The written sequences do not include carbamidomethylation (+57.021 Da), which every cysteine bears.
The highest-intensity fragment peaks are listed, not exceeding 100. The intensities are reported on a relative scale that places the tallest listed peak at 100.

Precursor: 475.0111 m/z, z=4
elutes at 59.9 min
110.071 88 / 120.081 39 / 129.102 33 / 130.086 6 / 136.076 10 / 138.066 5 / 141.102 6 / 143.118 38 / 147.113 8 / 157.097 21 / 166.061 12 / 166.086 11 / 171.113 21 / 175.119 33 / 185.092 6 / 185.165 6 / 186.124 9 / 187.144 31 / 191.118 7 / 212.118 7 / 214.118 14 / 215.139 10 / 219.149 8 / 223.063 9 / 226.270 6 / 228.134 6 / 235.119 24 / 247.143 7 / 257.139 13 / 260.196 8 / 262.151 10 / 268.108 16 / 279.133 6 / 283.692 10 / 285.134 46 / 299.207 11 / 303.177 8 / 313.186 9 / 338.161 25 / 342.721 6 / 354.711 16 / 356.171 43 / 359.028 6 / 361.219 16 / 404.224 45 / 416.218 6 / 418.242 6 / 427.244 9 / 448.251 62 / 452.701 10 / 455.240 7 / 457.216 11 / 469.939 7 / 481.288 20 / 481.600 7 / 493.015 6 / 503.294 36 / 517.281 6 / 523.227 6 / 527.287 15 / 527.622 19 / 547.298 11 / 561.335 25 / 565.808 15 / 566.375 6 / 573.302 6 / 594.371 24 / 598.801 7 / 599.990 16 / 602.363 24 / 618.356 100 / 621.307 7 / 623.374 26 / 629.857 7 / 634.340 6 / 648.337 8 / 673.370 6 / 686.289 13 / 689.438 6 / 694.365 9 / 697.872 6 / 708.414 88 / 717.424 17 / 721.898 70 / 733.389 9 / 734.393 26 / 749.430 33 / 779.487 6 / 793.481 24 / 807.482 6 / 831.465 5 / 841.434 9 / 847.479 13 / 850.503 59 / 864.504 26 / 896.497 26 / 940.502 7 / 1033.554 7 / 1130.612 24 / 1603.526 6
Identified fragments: 110.07 is H immonium, 120.08 is F immonium, 143.12 is a2, 171.11 is b2, 175.12 is y1, 303.18 is y2, 313.19 is internal PSK, 356.17 is internal AFH, 404.22 is y3, 427.24 is a4, 455.24 is b4, 481.60 is y12+++, 503.29 is y4, 517.28 is y8++, 527.29 is y13+++, 527.62 is y13+++ iso1, 547.30 is internal PSKPH, 565.81 is y9++, 599.99 is y15+++, 602.36 is y5, 629.86 is y10++, 648.34 is b11++, 673.37 is y11++, 694.37 is internal PSKPHF, 697.87 is b12++, 721.90 is y12++, 749.43 is y6, 896.50 is y7, 1033.55 is y8, 1130.61 is y9
Sequences that fit:
1. VAFHPSKPHFFVVTQR, probability 0.99
Molecular formula: C91H133N25O20; Error: -0.3 ppm; Backbone bonds with an ion: 15 of 15; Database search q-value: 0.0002; Protein's organism: Phaffia rhodozyma

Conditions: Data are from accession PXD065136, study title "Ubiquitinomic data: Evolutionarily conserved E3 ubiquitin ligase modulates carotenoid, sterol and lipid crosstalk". The sample was taken from Phaffia rhodozyma. Peptides were generated by digestion with trypsin. MS2 spectra: HCD, acquired on Q Exactive HF-X.